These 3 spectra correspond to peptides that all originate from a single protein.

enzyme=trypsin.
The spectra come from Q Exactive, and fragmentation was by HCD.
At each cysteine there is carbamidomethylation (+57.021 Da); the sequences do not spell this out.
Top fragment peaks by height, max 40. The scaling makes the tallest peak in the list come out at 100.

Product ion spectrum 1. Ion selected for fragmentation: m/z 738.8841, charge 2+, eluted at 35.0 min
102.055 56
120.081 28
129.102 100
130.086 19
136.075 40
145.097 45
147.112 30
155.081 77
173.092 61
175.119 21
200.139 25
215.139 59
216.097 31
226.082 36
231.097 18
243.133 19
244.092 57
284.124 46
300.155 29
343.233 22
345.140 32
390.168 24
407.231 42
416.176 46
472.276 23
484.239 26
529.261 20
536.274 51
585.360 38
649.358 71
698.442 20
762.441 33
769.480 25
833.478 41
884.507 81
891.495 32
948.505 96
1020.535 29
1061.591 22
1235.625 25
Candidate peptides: {"ATENIDAIIEM[Oxidation]IK": 0.99}
Peak assignments: 147.112: y1, 407.231: y3, 536.274: y4, 649.358: y5, 762.441: y6, 833.478: y7, 948.505: y8, 1061.591: y9, 173.092: b2, 416.176: b4, 529.261: b5, 129.102: y1-H2O, 130.086: y1-NH3, 343.233: y3-CH4SO, 472.276: y4-CH4SO, 585.360: y5-CH4SO, 698.442: y6-CH4SO, 769.480: y7-CH4SO, 884.507: y8-CH4SO, 155.081: b2-H2O, 284.124: b3-H2O, 145.097: a2, 215.139: internal IE-CO, 216.097: internal EN-CO, 226.082: internal EN-H2O, 231.097: internal TE, 243.133: internal IE, 244.092: internal EN, 300.155: internal IDA, 345.140: internal TEN, 390.168: internal IEM[Oxidation], 102.055: imm E

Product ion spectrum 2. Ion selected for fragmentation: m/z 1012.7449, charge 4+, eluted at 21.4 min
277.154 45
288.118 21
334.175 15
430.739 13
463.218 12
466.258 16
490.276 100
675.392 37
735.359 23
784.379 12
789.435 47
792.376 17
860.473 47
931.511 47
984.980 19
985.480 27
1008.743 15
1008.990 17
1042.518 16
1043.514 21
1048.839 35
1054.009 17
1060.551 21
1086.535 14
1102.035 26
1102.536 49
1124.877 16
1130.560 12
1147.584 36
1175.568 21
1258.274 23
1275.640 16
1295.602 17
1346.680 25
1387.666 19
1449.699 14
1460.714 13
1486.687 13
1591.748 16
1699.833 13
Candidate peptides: {"YLGETIDIHSGGQDLVFPHHENEIAQSEAANGKPFAR": 0.99}
Peak assignments: 490.276: y4, 675.392: y6, 789.435: y7, 860.473: y8, 430.739: y8^2, 931.511: y9, 466.258: y9^2, 1060.551: y10, 1147.584: y11, 1275.640: y12, 1346.680: y13, 984.980: y18^2, 1102.035: y20^2, 1175.568: y21^2, 277.154: b2, 334.175: b3, 463.218: b4, 792.376: b7, 1042.518: b9, 1486.687: b14, 1130.560: y11-NH3, 288.118: internal GET, 985.480: y18^2 iso1, 1102.536: y20^2 iso1

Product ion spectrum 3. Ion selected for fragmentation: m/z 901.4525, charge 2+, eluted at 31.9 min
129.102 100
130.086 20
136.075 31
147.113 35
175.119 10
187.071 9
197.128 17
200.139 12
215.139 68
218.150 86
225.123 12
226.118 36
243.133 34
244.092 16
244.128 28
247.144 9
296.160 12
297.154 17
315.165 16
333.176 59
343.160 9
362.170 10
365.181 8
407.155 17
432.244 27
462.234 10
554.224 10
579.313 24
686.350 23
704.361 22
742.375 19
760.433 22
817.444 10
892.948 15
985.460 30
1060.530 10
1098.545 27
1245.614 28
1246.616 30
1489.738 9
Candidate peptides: {"ELADKFINEYFVDAK": 0.99}
Peak assignments: 147.113: y1, 218.150: y2, 333.176: y3, 432.244: y4, 579.313: y5, 742.375: y6, 985.460: y8, 1098.545: y9, 1245.614: y10, 243.133: b2, 704.361: b6, 817.444: b7, 1060.530: b9, 129.102: y1-H2O, 130.086: y1-NH3, 200.139: y2-H2O, 315.165: y3-H2O, 225.123: b2-H2O, 296.160: b3-H2O, 686.350: b6-H2O, 215.139: a2, 187.071: internal AD, 244.092: internal NE, 244.128: internal DK, 247.144: internal FV, 362.170: internal FVD, 407.155: internal NEY, 462.234: internal ADKF, 554.224: internal NEYF, 136.075: imm Y, 1246.616: y10 iso1

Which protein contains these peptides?
Cysteine--tRNA ligase (cysS, A3DH43, Acetivibrio thermocellus).

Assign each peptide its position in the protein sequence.
ELADKFINEYFVDAK (86-100), ATENIDAIIEMIK (113-125), YLGETIDIHSGGQDLVFPHHENEIAQSEAANGKPFAR (214-250).

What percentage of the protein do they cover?
Residues covered: 65; residues in the protein: 468; coverage: 14%.